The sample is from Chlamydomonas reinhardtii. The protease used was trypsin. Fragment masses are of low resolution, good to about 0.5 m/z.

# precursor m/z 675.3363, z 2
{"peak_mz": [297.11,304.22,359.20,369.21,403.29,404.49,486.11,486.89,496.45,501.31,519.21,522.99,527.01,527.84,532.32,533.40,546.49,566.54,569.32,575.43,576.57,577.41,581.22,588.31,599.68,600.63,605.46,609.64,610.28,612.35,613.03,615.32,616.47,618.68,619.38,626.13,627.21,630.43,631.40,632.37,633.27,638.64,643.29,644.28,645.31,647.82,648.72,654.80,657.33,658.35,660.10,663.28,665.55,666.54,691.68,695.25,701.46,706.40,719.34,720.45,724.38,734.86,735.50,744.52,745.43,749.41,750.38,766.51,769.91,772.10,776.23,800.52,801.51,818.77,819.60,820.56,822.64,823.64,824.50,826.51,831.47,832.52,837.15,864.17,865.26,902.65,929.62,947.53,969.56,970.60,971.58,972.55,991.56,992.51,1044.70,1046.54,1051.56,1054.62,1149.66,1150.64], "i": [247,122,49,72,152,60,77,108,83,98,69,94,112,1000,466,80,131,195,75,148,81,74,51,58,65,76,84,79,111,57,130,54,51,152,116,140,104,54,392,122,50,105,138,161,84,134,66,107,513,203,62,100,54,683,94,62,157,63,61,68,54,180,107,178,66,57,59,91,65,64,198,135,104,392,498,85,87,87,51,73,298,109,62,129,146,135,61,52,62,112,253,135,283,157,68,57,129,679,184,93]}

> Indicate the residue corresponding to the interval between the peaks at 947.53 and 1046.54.
Difference 99.01, in line with valine (V) (residue mass 99.07).

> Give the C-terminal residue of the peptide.
R, that is, arginine.

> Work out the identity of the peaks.
304.22,y2 +ER
403.29,y3 +V
532.32,y4 +E
631.40,y5 +V
744.52,y6 +L
831.47,y7 +S
991.56,y8 +C(cam)
496.45,y8(2+)
1149.66,y10 +GT
575.43,y10(2+)
359.20,b4
519.21,b5 +C(cam)
719.34,b7 +SL
947.53,b9 +VE
1046.54,b10 +V
501.31,b5-H2O
588.31,b6-H2O
701.46,b7-H2O
800.52,b8-H2O
929.62,b9-H2O
666.54,precursor-H2O(2+)
533.40,y4 13C
632.37,y5 13C
745.43,y6 13C
832.52,y7 13C
992.51,y8 13C
1150.64,y10 13C

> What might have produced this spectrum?
LSGTC(cam)SLVEVER 0.99

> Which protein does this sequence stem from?
Chloroplast RNase J variant 1 (RNJ1, B2YFW5), residues 654 to 665.